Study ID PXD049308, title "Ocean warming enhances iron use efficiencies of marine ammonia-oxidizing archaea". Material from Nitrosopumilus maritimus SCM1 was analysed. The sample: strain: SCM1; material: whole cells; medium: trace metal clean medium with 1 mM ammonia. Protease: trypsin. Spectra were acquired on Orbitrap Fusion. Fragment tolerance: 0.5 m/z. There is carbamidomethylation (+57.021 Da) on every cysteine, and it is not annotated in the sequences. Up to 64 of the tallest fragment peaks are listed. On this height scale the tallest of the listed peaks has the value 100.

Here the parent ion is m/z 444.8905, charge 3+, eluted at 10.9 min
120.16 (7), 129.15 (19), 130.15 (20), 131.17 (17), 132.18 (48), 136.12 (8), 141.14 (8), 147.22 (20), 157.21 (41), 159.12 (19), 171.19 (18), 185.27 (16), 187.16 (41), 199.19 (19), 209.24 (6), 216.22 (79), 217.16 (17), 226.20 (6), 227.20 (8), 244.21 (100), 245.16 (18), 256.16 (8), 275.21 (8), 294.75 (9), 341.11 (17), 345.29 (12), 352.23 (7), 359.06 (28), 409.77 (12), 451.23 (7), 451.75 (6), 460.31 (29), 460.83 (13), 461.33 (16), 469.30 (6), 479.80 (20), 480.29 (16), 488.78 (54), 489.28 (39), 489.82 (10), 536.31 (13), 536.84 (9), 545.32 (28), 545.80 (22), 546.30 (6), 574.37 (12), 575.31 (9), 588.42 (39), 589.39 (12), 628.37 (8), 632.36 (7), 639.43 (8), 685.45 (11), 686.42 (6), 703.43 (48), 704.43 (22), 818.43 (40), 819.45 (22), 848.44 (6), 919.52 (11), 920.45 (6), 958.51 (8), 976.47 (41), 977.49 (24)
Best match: GWIGTDDSRPTK (very high)
Mods: none; Mass error: +2.0 ppm; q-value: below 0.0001; Species: Nitrosopumilus maritimus; Order not shown by the fragments: G1-W2, S8-R9, P10-T11
Fragment ions: 129.15 is y1-H2O | 130.15 is y1-NH3 | 147.22 is y1 | 159.12 is W immonium | 216.22 is a2 | 226.20 is b2-H2O | 244.21 is b2 | 294.75 is y5^2 | 345.29 is y3 | 352.23 is y6^2 | 409.77 is y7^2 | 451.23 is y8-H2O^2 | 460.31 is y8^2 | 479.80 is y9-H2O^2 | 488.78 is y9^2 | 536.31 is y10-H2O^2 | 545.32 is y10^2 | 588.42 is y5 | 589.39 is y5+i | 685.45 is y6-H2O | 703.43 is y6 | 704.43 is y6+i | 818.43 is y7 | 819.45 is y7+i | 919.52 is y8 | 920.45 is y8+i | 958.51 is y9-H2O | 976.47 is y9 | 977.49 is y9+i